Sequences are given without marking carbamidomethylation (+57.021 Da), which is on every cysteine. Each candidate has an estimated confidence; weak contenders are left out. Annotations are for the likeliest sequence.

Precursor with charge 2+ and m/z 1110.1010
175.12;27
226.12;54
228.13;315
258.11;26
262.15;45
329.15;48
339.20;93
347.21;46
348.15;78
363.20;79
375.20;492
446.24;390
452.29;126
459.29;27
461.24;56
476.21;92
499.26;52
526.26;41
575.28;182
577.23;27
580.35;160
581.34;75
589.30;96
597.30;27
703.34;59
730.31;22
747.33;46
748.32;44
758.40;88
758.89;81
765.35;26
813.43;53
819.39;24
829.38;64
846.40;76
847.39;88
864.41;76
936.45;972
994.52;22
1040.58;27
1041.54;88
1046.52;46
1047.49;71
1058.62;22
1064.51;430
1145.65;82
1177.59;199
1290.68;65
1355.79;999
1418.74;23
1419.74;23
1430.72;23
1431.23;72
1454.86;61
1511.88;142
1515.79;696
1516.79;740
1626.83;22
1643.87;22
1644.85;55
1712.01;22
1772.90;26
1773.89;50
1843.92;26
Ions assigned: 459.29 = y4 | 577.23 = b5-H2O | 747.33 = b7-H2O | 748.32 = b7-NH3 | 765.35 = b7 | 846.40 = b8-H2O | 847.39 = b8-NH3 | 864.41 = b8 | 1058.62 = y10 | 1145.65 = y11 | 1355.79 = y13 | 1430.72 = b14-H2O | 1454.86 = y14 | 1511.88 = y15 | 1712.01 = y17
Assignment: ETYNSLGVPISSTVQAIQAIK, good, 90%
Modified residues: none
Formula: C98H163N25O33
Calculated monoisotopic mass: 2218.1845 Da
Share of listed intensity explained: 21%
From protein: Allophycocyanin beta chain (apcB, Q01952)
Location: 114-134
Organism: Synechocystis sp.
Measured neutral mass: 2218.187 Da
Residues the ladder does not order: E1-N4, S5-L6, P9-I10, S12-I17, Q18-K21

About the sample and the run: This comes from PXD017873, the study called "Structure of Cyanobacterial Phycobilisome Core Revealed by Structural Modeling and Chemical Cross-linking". Taxon: Synechocystis sp. PCC 6803 substr. GT-S. Conditions of this sample: treatment: BS3 chemical cross-linking. Peptides were produced with trypsin as the protease. The instrument used was Q Exactive HF.